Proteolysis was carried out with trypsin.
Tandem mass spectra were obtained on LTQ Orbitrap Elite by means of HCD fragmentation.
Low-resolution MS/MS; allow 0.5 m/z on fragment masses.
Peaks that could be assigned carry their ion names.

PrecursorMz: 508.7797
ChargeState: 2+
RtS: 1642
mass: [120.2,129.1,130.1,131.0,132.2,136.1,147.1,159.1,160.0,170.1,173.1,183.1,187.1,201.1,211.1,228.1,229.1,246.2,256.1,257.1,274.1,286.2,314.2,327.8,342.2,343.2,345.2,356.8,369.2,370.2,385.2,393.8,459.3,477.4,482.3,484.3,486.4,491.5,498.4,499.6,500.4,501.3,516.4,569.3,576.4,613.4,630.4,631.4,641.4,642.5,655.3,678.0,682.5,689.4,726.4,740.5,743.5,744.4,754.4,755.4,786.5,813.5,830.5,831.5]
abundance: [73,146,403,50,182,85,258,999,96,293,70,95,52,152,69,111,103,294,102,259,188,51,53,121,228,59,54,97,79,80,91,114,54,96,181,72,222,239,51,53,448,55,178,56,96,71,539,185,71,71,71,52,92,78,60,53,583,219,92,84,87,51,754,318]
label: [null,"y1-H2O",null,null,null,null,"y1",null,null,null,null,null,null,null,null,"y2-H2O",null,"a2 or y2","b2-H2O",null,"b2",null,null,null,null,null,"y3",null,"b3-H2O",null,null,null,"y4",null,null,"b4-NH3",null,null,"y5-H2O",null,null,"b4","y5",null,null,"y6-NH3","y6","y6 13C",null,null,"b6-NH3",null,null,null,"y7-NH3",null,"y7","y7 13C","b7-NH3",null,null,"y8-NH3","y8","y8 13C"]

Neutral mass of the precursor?
From (m/z − 1.00728) × 2 we get 1015.545 Da.

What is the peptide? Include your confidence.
{"WSINGNVVK": "99%"}

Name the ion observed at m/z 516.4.
At m/z 516.4 the ion is y5, which denotes the last 5 residues (GNVVK), charge 1+.

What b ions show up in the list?
b2 and b4.